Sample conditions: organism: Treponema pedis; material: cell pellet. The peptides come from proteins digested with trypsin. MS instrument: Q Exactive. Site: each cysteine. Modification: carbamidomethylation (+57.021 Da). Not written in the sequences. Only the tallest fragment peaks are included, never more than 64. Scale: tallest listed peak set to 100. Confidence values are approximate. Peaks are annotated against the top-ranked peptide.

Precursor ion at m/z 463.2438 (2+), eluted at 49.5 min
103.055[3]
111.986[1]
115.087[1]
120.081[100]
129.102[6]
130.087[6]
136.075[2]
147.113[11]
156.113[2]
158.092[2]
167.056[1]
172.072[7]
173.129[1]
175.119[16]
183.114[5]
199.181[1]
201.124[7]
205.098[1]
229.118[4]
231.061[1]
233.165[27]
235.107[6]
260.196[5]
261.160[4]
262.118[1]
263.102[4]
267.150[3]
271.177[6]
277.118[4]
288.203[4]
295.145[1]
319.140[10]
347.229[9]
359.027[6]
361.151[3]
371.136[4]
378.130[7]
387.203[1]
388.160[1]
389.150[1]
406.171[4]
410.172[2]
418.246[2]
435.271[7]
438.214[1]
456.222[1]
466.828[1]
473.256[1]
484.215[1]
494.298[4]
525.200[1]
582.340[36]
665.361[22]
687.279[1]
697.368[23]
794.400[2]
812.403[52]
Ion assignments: 120.081 is immonium F, 582.340 is y4, 233.165 is int. FI-CO, 697.368 is y5, 175.119 is y1, 435.271 is y3, 201.124 is a2, 378.130 is int. DDF, 271.177 is y2-NH3, 235.107 is int. DF-CO, 263.102 is int. DF, 229.118 is b2, 261.160 is int. FI, 288.203 is y2, 267.150 is int. FF-CO, 418.246 is y3-NH3, 410.172 is int. DFF, 158.092 is y1-NH3, 231.061 is int. DD, 525.200 is int. DDFF, 295.145 is int. FF
Candidates, best first: {"IDDFFIR": "99%"}
Elemental formula: C44H64N10O12
Share of listed intensity explained: 59%
Backbone bonds with an ion: 5 of 6
Source protein: EF-hand domain-containing protein (TPE_0511, S5ZK95)
Neutral mass: 924.473 Da